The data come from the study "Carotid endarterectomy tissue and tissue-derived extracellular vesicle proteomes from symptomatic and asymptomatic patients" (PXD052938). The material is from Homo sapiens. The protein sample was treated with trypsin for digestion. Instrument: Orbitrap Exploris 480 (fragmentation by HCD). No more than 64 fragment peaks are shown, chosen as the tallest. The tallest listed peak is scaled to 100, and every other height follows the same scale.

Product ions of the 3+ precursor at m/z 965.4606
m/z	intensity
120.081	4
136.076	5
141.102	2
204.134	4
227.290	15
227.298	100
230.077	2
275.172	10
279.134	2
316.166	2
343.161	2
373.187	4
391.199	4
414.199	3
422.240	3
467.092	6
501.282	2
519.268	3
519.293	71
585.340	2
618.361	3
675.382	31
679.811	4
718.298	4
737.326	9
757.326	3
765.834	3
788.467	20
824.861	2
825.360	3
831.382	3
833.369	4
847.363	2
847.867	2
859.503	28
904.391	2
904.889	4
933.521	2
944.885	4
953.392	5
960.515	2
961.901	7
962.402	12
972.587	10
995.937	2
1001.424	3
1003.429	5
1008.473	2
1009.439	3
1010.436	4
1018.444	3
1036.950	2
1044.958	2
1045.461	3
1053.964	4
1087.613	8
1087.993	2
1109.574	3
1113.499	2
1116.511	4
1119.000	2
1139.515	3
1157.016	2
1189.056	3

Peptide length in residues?
28 residues in total.

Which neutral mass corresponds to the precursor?
Using (m/z − 1.00728) × 3, the mass is 2893.360 Da.

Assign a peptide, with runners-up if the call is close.
* FGSAM[+15.9949]AHLGDLNQDGYNDIAIGVPFAGK, probability 99%

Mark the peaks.
y(2): 204.134
y(3): 275.172
y(4): 422.240
y(5): 519.293
y(6): 618.361
y(7): 675.382
y(8): 788.467
y(9): 859.503
y(10): 972.587
y(11): 1087.613
b(7): 718.298
b(8): 831.382
b(10): 1003.429
b(11): 1116.511
b(13)²⁺: 679.811
b(14)²⁺: 737.326
b(15)²⁺: 765.834
b(16)²⁺: 847.363
b(17)²⁺: 904.391
b(18)²⁺: 961.901
b(19)²⁺: 1018.444
b(20)²⁺: 1053.964
b(15)-NH3²⁺: 757.326
b(18)-NH3²⁺: 953.392
b(19)-H2O²⁺: 1009.439
b(20)-H2O²⁺: 1044.958
int(ND): 230.077
int(PFA): 316.166
int(DLN): 343.161
int(PFAG): 373.187
int(NDIA): 414.199
immonium F: 120.081
immonium Y: 136.076
b(16)²⁺ iso1: 847.867
b(17)²⁺ iso1: 904.889
b(18)²⁺ iso1: 962.402
b(20)-H2O²⁺ iso1: 1045.461

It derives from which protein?
Integrin alpha-8 (ITGA8, P53708), residues 386 to 413.